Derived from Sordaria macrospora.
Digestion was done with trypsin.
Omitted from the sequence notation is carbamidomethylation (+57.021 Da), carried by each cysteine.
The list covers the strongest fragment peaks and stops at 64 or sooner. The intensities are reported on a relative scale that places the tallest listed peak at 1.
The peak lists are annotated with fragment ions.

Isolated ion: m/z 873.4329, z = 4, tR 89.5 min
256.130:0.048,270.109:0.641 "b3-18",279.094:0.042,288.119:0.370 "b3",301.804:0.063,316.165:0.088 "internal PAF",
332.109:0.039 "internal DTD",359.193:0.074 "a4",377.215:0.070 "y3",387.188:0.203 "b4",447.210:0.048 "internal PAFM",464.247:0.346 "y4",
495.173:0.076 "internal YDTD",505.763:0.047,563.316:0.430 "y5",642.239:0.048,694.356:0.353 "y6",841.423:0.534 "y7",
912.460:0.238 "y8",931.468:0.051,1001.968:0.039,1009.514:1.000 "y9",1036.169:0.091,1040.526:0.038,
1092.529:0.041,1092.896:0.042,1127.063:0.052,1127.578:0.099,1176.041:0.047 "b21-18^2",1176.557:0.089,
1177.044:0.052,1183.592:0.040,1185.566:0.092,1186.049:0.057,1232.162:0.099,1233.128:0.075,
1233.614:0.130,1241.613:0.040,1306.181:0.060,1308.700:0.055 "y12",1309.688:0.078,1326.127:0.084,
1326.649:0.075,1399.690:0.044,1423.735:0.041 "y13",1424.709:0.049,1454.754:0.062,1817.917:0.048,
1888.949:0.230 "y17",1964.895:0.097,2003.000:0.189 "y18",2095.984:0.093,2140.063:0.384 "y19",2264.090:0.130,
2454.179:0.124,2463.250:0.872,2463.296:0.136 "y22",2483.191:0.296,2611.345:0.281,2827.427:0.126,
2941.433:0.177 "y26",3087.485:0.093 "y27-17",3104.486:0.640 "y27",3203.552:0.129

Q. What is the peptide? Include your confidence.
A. DTAVYDTDFPILHNPRPDDVSLPAFMVSTTR, very strong